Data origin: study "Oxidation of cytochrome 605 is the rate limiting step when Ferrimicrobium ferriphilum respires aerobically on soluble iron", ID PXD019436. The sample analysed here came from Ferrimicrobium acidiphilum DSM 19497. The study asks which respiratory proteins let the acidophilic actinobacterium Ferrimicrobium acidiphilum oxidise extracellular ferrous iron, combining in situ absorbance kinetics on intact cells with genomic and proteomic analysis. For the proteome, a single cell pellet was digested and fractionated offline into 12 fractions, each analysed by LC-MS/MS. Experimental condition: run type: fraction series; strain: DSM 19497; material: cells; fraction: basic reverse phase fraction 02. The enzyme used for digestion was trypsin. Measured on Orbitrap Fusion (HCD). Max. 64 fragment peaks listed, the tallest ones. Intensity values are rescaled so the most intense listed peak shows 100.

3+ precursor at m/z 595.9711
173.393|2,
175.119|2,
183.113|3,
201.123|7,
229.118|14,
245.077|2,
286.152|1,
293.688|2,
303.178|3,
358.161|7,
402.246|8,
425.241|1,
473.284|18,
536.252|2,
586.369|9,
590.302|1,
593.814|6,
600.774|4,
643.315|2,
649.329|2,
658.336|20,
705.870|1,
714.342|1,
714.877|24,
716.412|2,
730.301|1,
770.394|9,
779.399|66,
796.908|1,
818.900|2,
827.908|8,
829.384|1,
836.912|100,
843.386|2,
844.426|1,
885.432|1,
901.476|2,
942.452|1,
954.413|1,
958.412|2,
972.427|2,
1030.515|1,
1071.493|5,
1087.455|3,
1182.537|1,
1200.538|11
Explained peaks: 175.119 is y1 +R | 303.178 is y2 +Q | 402.246 is y3 +V | 473.284 is y4 +A | 586.369 is y5 +L | 293.688 is y5^2+ | 901.476 is y8 +GEE | 1030.515 is y9 +E | 593.814 is y10^2+ +R | 658.336 is y11^2+ +E | 714.877 is y12^2+ +L | 779.399 is y13^2+ +E | 836.912 is y14^2+ +D | 229.118 is b2 +ID | 358.161 is b3 +E | 885.432 is b7 | 942.452 is b8 +G | 1071.493 is b9 +E | 536.252 is b9^2+ | 1200.538 is b10 +E | 600.774 is b10^2+ | 286.152 is y2-NH3 | 649.329 is y11-H2O^2+ | 705.870 is y12-H2O^2+ | 770.394 is y13-H2O^2+ | 827.908 is y14-H2O^2+ | 1182.537 is b10-H2O | 201.123 is a2 | 590.302 is parent-NH3^3+ | 245.077 is int. DE
Plausible peptides:
- IDELEREGEELAVQR (confident)
Elemental formula: C74H124N22O29 | Intensity explained: 92% | Backbone bonds with an ion: 14 of 14 | Neutral mass: 1784.891 Da